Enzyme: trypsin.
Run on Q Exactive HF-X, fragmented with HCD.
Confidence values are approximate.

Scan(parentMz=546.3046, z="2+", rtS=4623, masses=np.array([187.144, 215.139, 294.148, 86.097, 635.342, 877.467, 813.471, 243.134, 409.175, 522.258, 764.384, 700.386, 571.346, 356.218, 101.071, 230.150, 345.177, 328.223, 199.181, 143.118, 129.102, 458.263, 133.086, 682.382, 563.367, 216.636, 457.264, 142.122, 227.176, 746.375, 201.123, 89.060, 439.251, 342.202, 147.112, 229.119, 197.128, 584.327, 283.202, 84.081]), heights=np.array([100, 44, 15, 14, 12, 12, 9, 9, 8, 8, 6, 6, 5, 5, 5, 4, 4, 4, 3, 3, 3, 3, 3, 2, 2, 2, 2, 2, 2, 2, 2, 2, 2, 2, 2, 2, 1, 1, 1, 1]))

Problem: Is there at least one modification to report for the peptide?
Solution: Yes, it has oxidation on M8.

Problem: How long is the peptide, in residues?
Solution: The peptide is 9 residues long.

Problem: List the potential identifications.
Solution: TLLELLDM(ox)K
Posterior probability: 0.99
Close rivals: none close

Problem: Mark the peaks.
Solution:
K-NH3 immonium: 84.081
L/I immonium: 86.097
y1-H2O: 129.102
y1: 147.112
a2: 187.144
b2-H2O: 197.128
internal-LL-CO: 199.181
internal-LD-CO: 201.123
b2: 215.139
internal-LL: 227.176
internal-LD: 229.119
y2-CH4SO: 230.150
internal-LE: 243.134
y2: 294.148
b3: 328.223
internal-LLD: 342.202
y3-CH4SO: 345.177
internal-LLE: 356.218
y3: 409.175
b4-H2O: 439.251
b4: 457.264
y4-CH4SO: 458.263
y4: 522.258
y5-CH4SO: 571.346
y5: 635.342
y6-CH4SO: 700.386
y6-H2O: 746.375
y6: 764.384
y7-CH4SO: 813.471
y7: 877.467

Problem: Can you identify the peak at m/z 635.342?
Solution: m/z 635.342 corresponds to y5, i.e. the last 5 residues (LLDMK), charge 1+.